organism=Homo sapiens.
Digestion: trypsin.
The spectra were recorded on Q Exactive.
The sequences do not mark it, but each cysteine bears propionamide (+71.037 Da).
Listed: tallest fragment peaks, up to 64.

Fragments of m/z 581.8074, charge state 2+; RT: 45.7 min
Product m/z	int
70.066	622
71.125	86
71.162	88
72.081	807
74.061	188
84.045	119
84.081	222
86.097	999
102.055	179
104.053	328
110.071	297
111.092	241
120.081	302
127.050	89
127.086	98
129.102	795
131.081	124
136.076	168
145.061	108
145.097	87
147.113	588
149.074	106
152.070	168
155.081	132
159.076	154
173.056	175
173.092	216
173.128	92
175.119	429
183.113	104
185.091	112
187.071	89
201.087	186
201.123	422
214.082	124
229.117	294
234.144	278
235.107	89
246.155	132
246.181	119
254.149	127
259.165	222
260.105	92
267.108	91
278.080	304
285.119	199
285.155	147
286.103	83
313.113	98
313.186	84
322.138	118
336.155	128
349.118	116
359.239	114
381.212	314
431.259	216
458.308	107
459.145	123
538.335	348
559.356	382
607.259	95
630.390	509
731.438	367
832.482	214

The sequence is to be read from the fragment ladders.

Precursor m/z 581.8074 at 2+ works out to 1161.600 Da neutral mass.

y ladder, read from the C-terminal end, beginning with water plus a proton (19.018):
y1 175.119: +156.101 = R
y2 246.155: +71.036 = A
y3 359.239: +113.084 = L/I
y4 458.308: +99.069 = V
y5 559.356: +101.048 = T
y6 630.390: +71.034 = A
y7 731.438: +101.048 = T
y8 832.482: +101.044 = T
From the last y ion up to MH+: 330.13 = a gap, left open

What the steps support is {330.13}TTATVLAR; they leave the rest open. L is written for L/I.

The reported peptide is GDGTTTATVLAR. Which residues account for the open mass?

330.13 Da is GDGT, whose residues add up to 330.118.
Calculated mass 1161.599 Da; observed 1161.600 Da.

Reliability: 99%
Identified fragments: 175.119 [y1 +R], 246.155 [y2 +A], 359.239 [y3 +L], 458.308 [y4 +V], 559.356 [y5 +T], 630.390 [y6 +A], 731.438 [y7 +T], 832.482 [y8 +T], 173.056 [b2 +GD], 313.113 [b4-H2O], 145.061 [a2], 72.081 [immonium V], 74.061 [immonium T], 86.097 [immonium L/I]